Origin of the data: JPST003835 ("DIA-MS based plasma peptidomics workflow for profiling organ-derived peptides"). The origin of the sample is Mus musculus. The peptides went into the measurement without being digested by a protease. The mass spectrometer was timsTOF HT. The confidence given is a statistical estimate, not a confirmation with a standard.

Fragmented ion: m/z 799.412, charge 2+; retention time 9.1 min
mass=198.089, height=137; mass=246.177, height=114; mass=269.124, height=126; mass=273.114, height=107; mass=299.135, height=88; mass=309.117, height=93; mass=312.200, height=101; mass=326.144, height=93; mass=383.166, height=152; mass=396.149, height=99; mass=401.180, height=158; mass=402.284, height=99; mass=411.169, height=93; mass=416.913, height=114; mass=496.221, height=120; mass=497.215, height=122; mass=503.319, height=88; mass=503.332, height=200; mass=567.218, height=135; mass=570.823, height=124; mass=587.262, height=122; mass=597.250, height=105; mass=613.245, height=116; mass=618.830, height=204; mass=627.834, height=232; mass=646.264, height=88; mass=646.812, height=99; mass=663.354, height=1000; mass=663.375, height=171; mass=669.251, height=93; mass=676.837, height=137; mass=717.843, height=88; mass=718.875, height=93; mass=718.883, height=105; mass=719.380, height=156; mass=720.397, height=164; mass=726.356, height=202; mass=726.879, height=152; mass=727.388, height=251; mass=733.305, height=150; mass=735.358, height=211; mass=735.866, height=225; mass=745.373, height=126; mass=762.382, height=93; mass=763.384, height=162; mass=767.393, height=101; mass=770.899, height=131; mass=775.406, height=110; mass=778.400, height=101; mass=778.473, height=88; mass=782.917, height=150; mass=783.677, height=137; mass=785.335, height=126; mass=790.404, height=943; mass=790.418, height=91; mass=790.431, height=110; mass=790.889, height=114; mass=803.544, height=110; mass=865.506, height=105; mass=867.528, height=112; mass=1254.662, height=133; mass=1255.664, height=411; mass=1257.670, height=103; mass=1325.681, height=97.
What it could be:
1. GSQAGGGMSSFKTRVK (confidence 99%)
Mods: none; Calculated mass: 1596.8042 Da; Matched intensity: 51%; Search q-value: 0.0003; Source protein: Seminal vesicle secretory protein 5 (Svs5, P30933); Organism: Mus musculus; Precursor neutral mass: 1596.809 Da
Fragment matches:
mass=198.089, height=137 [none]; mass=246.177, height=114 [y2]; mass=269.124, height=126 [none]; mass=273.114, height=107 [b3]; mass=299.135, height=88 [none]; mass=309.117, height=93 [none]; mass=312.200, height=101 [none]; mass=326.144, height=93 [b4-H2O]; mass=383.166, height=152 [b5-H2O]; mass=396.149, height=99 [none]; mass=401.180, height=158 [b5]; mass=402.284, height=99 [y3]; mass=411.169, height=93 [none]; mass=416.913, height=114 [none]; mass=496.221, height=120 [none]; mass=497.215, height=122 [b7-H2O]; mass=503.319, height=88 [none]; mass=503.332, height=200 [y4]; mass=567.218, height=135 [none]; mass=570.823, height=124 [y10++]; mass=587.262, height=122 [none]; mass=597.250, height=105 [none]; mass=613.245, height=116 [none]; mass=618.830, height=204 [y12-H2O++]; mass=627.834, height=232 [y12++]; mass=646.264, height=88 [b8]; mass=646.812, height=99 [none]; mass=663.354, height=1000 [y13++]; mass=663.375, height=171 [none]; mass=669.251, height=93 [none]; mass=676.837, height=137 [none]; mass=717.843, height=88 [b15-NH3++]; mass=718.875, height=93 [y14-NH3++]; mass=718.883, height=105 [none]; mass=719.380, height=156 [y14-NH3++ isotope]; mass=720.397, height=164 [none]; mass=726.356, height=202 [b15++]; mass=726.879, height=152 [none]; mass=727.388, height=251 [y14++]; mass=733.305, height=150 [b9]; mass=735.358, height=211 [none]; mass=735.866, height=225 [none]; mass=745.373, height=126 [none]; mass=762.382, height=93 [y15-NH3++]; mass=763.384, height=162 [none]; mass=767.393, height=101 [none]; mass=770.899, height=131 [y15++]; mass=775.406, height=110 [none]; mass=778.400, height=101 [none]; mass=778.473, height=88 [none]; mass=782.917, height=150 [none]; mass=783.677, height=137 [none]; mass=785.335, height=126 [none]; mass=790.404, height=943 [prec-H2O++]; mass=790.418, height=91 [none]; mass=790.431, height=110 [none]; mass=790.889, height=114 [prec-NH3++]; mass=803.544, height=110 [none]; mass=865.506, height=105 [none]; mass=867.528, height=112 [none]; mass=1254.662, height=133 [y12]; mass=1255.664, height=411 [none]; mass=1257.670, height=103 [none]; mass=1325.681, height=97 [y13].